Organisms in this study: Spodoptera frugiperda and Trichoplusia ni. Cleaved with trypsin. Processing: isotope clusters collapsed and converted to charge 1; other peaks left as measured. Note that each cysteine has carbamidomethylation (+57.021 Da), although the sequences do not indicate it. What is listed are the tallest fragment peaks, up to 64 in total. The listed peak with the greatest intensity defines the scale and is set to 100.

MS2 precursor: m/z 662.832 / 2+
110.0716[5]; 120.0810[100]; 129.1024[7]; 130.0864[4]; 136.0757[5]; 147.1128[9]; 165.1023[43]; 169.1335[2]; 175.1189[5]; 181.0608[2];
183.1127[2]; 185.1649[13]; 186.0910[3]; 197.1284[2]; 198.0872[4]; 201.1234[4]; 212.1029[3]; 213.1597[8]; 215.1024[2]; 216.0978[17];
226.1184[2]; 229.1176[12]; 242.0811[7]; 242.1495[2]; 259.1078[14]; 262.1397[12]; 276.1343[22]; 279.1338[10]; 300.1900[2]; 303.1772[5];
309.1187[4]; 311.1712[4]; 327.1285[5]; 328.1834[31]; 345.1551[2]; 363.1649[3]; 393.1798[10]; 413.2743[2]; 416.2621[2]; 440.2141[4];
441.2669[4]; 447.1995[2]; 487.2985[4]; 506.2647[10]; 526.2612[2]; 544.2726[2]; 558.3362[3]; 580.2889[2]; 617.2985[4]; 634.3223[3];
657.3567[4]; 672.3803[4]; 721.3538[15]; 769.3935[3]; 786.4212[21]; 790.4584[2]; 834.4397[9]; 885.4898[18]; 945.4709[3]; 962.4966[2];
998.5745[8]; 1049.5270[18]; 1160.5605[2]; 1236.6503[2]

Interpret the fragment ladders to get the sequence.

The precursor, m/z 662.832 with charge state 2+, has neutral mass 1323.649 Da.

y series | from C-terminus | start H2O + H+ (19.018):
y1 147.1128: +128.0950 = K
y2 262.1397: +115.0269 = D
y3 393.1798: +131.0401 = M
y4 506.2647: +113.0849 = L/I
y5 634.3223: +128.0576 = Q
y6 721.3538: +87.0315 = S
y7 834.4397: +113.0859 = L/I
y8 962.4966: +128.0569 = Q
y9 1049.5270: +87.0304 = S
Subtract the last y ion from the whole peptide (MH+): 275.13 = a gap, perhaps F + Q, or K + M(+15.99)

The b ions, taken from the N-terminus, build up from a proton (1.007):
b2 276.1343: +275.1270 = a gap, perhaps F + Q, or K + M(+15.99)
b3 363.1649: +87.0306 = S

So far the sequence reads (275.1270 Da)SQLSQLMDK, with masses in place of the unread parts. Leu and Ile weigh the same, so both are written L.

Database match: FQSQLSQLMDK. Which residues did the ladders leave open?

Gap 275.1270 -> FQ (275.127)
Peptide mass: 1323.649 Da (calculated).

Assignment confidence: almost certain
Peak identities: 147.1128 is y1+, 262.1397 is y2+, 393.1798 is y3+, 506.2647 is y4+, 634.3223 is y5+, 721.3538 is y6+, 834.4397 is y7+, 962.4966 is y8+, 1049.5270 is y9+, 276.1343 is b2+, 363.1649 is b3+, 129.1024 is y1-H2O+, 130.0864 is y1-NH3+, 617.2985 is y5-NH3+, 945.4709 is y8-NH3+, 580.2889 is y10-H2O++, 259.1078 is b2-NH3+, 345.1551 is b3-H2O+, 183.1127 is int. LS-H2O, 198.0872 is int. QS-H2O, 201.1234 is int. LS, 216.0978 is int. QS, 242.1495 is int. QL, 120.0810 is imm(F)